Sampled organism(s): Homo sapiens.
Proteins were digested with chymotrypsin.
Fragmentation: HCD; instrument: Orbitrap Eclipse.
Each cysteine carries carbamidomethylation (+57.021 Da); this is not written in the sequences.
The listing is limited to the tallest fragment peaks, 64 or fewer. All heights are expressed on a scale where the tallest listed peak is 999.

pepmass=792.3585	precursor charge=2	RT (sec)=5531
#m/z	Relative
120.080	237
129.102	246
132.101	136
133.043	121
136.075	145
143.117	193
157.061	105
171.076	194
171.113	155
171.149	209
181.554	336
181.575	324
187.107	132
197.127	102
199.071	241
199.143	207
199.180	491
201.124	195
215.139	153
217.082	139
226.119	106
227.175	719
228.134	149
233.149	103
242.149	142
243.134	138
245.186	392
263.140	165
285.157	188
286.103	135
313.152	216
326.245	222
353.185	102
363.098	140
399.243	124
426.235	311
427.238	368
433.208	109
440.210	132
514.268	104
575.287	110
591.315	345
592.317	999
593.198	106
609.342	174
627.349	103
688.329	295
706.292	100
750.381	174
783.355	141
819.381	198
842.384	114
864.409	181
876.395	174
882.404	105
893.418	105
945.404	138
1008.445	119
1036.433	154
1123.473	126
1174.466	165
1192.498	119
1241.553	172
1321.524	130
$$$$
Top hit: LIVSCDMGCSSEIL
Match confidence: 0.99
Not ruled out: -
Mods: only the fixed ones | Calculated monoisotopic mass: 1582.7041 Da | Mass error: -1.0 ppm | Matched intensity: 28% | Bond coverage: 9 of 13 | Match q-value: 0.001 | Species: Homo sapiens | Precursor neutral mass: 1582.702 Da | Peptide ends: one end was not made by the enzyme
Peak identities: 132.101: y1 +L | 245.186: y2 +I | 227.175: b2 +LI | 326.245: b3 +V | 688.329: b6 +SCD | 819.381: b7 +M | 876.395: b8 +G | 1036.433: b9 +C | 1123.473: b10 +S | 1192.498: b11-H2O | 1321.524: b12-H2O | 199.180: a2 | 783.355: parent-H2O++ | 363.098: SCD internal | 133.043: imm C(cam)